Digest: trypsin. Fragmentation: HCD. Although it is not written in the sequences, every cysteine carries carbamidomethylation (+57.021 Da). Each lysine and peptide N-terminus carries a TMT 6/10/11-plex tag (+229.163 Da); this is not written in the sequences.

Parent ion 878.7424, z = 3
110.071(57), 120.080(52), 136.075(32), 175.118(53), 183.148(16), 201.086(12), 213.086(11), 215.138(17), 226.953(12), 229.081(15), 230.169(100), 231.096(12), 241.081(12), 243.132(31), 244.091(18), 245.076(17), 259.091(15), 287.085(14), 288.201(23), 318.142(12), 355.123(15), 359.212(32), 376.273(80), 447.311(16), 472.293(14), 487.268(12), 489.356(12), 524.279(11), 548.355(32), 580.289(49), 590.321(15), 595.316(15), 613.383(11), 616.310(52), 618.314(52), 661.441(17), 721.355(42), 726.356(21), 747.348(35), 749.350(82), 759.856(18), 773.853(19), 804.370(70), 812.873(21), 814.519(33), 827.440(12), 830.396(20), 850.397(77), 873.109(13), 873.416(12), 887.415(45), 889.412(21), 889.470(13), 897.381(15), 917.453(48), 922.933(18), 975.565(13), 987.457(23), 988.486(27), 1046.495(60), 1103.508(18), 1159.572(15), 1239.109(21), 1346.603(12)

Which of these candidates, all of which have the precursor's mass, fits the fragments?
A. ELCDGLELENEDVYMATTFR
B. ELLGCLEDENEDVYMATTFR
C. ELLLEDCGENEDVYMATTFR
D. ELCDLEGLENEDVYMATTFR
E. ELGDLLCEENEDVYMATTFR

A.

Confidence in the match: secure
Fragment assignments: immonium F = 120.080 | immonium Y = 136.075 | y_1 = 175.118 | tag ion = 230.169 | b_1 = 359.212 | b_2 = 472.293 | y_4 = 524.279 | y_5 = 595.316 | y_6 = 726.356 | b_4 = 747.348 | b_5 = 804.370 | y_7 = 889.412 | b_6 = 917.453 | y_8 = 988.486 | b_7 = 1046.495 | y_9 = 1103.508 | b_8 = 1159.572 | y_11 = 1346.603